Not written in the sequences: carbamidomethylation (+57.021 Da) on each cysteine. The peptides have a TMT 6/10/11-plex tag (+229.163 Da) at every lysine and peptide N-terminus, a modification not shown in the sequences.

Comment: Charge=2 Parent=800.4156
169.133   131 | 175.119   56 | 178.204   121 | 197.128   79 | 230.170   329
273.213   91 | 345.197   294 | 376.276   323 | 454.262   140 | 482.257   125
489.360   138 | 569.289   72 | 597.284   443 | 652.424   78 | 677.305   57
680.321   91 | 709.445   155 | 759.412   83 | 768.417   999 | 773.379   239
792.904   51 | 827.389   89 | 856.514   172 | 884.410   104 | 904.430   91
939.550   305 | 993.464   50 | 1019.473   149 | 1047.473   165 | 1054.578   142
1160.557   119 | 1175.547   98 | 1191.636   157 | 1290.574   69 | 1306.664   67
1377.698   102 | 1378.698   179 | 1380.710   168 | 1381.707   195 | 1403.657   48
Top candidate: DHDM[+15.9949]FGYIK
Probability correct: 0.99
Mods: oxidation on M4 | Intensity explained: 68% | Bonds covered: 8 of 8 | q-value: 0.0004 | Organism: Mus musculus | Precursor neutral mass: 1598.817 Da | Stretches of unproven order: none
Peak identities: 376.28 = y1+; 489.36 = y2+; 652.42 = y3+; 709.45 = y4+; 856.51 = y5+; 345.20 = b1+; 482.26 = b2+; 597.28 = b3+; 939.55 = y6-CH4SO+; 1054.58 = y7-CH4SO+; 1191.64 = y8-CH4SO+; 680.32 = b4-CH4SO+; 827.39 = b5-CH4SO+; 884.41 = b6-CH4SO+; 1047.47 = b7-CH4SO+; 1160.56 = b8-CH4SO+; 454.26 = a2+; 569.29 = a3+; 768.42 = precursor-CH4SO++; 230.17 = cleaved tag

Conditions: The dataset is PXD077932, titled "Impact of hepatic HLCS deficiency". Source organism: Mus musculus. Conditions of this sample: run type: fraction series; material: liver; genotype: Hlcs floxed; time: 24 h fasted; tmt mix: eGFP-injected control and iCre-injected Hlcs liver knockout; fraction: 13. Enzyme used for proteolysis: trypsin. Acquisition: HCD on Orbitrap Fusion Lumos.